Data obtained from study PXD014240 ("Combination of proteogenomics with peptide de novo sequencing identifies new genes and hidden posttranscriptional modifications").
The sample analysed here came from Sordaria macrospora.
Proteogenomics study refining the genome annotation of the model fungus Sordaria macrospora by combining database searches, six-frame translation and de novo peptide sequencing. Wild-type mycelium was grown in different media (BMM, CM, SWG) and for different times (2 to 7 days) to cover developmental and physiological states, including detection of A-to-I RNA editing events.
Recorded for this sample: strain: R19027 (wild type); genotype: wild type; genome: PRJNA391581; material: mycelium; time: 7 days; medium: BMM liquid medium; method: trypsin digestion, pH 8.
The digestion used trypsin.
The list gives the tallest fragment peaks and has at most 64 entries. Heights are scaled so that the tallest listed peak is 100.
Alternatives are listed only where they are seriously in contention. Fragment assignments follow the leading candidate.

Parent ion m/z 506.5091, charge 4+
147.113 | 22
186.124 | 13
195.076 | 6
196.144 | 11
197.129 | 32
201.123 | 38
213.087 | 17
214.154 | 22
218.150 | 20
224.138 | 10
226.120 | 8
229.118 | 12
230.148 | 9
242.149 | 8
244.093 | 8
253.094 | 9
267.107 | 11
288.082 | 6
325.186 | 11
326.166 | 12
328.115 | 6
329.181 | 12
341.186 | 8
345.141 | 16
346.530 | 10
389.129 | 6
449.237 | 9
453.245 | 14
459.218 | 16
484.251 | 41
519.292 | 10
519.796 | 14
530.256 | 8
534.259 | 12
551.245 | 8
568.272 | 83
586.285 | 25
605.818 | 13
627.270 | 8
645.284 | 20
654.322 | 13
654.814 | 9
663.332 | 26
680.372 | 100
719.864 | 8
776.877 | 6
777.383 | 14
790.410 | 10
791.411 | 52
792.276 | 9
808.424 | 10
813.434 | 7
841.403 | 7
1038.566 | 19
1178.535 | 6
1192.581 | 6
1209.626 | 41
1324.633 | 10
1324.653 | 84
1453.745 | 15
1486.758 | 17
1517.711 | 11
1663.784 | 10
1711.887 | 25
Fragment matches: 147.113 -> y1 +K | 218.150 -> y2 +A | 484.251 -> y4 +HE | 680.372 -> y6 +PV | 808.424 -> y7 +Q | 519.292 -> y9^2 +TK | 346.530 -> y9^3 | 1209.626 -> y11 +GD | 1324.653 -> y12 +D | 776.877 -> y14^2 +DI | 242.149 -> b2 +QL | 586.285 -> b5 +TQD | 201.123 -> y2-NH3 | 329.181 -> y3-H2O | 790.410 -> y7-H2O | 791.411 -> y7-NH3 | 1192.581 -> y11-NH3 | 654.322 -> y12-NH3^2 | 1663.784 -> y15-NH3 | 224.138 -> b2-H2O | 325.186 -> b3-H2O | 326.166 -> b3-NH3 | 453.245 -> b4-H2O | 568.272 -> b5-H2O | 663.332 -> b12-H2O^2 | 214.154 -> a2 | 197.129 -> int. PV | 226.120 -> int. QP | 229.118 -> int. DI | 230.148 -> int. TK | 244.093 -> int. QD | 267.107 -> int. HE | 288.082 -> int. DGD | 345.141 -> int. TQD | 389.129 -> int. DGDT
Assignment: QLTQDIDGDTKQPVHEAK
Estimated confidence: very high, 99%
Precursor error: +2.7 ppm
Intensity explained: 71%
Protein match: WW domain-containing protein (SMACR_12886, A0A8S8ZYV8)
Position in protein: 420-437
Taxon: Sordaria macrospora